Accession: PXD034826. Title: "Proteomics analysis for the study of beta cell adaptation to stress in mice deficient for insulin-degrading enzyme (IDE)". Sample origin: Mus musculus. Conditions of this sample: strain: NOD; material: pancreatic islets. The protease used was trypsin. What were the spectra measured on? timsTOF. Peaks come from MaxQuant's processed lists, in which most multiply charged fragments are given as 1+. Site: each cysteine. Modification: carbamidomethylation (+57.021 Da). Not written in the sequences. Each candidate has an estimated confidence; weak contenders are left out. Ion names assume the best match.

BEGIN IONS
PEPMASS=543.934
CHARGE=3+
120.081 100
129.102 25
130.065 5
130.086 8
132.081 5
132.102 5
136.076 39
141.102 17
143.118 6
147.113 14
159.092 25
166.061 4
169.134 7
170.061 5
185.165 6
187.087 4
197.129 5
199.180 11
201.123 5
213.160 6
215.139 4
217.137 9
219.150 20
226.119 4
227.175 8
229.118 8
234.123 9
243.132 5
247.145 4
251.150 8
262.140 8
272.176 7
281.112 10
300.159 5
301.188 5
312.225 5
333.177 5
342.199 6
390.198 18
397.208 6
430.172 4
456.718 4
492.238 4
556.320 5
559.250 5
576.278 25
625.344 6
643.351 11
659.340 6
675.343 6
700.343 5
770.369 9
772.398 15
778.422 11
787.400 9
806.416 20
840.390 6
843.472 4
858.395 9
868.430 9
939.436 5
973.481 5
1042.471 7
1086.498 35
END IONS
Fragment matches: y1 +K at 147.113 | y2 +D at 262.140 | y3 +A at 333.177 | y4 +G at 390.198 | y5 +W at 576.278 | y6 +V at 675.343 | y7 +P at 772.398 | y9 +NS at 973.481 | b2 +FV at 247.145 | b7 at 858.395 | y1-H2O at 129.102 | y1-NH3 at 130.086 | y4-NH3^2+ at 187.087 | y5-NH3 at 559.250 | b7-H2O at 840.390 | a2 at 219.150 | internal PV-CO at 169.134 | internal VI-CO at 185.165 | internal PV at 197.129 | internal VI at 213.160 | internal IH at 251.150 | internal WGAD at 430.172 | immonium F at 120.081 | immonium W at 159.092
Match: FVIHCNSPVWGADK, confident
Molecular formula: C74H108N20O20S; Cleavages seen: 9 of 13; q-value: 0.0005; Stretches of unproven order: F1-V2, I3-C5, N6-S7